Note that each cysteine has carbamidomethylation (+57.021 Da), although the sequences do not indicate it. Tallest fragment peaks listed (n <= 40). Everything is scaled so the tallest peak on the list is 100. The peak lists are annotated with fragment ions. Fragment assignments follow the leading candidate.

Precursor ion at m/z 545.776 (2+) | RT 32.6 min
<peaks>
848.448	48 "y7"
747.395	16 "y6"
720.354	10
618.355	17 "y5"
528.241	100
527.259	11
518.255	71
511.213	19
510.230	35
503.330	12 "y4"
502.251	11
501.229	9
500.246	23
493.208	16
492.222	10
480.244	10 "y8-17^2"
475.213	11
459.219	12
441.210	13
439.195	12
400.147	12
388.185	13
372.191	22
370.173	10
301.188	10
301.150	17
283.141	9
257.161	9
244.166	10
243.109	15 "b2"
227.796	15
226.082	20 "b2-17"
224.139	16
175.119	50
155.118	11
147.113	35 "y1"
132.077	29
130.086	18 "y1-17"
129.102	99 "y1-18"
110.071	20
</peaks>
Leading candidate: NQTEDSLRK, probability 0.99
Elemental formula: C43H75N15O18 | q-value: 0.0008 | Protein match: Sarcolemmal membrane-associated protein (Slmap, Q3URD3) | Protein positions: 230-238 | Protein's organism: Mus musculus | Neutral mass: 1089.537 Da

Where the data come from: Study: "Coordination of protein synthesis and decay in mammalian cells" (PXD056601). The biological source of the sample is Mus musculus. The study asks how changes in global protein synthesis rates alter protein degradation and dilution rates in mammalian cells. It combines live-cell imaging and modelling with label-free proteomics of mouse fibroblasts (NIH/3T3) and mouse embryonic stem cells (CGR8) treated with cycloheximide or DMSO vehicle. The digesting enzyme was trypsin. Instrument: Orbitrap Exploris 480, HCD.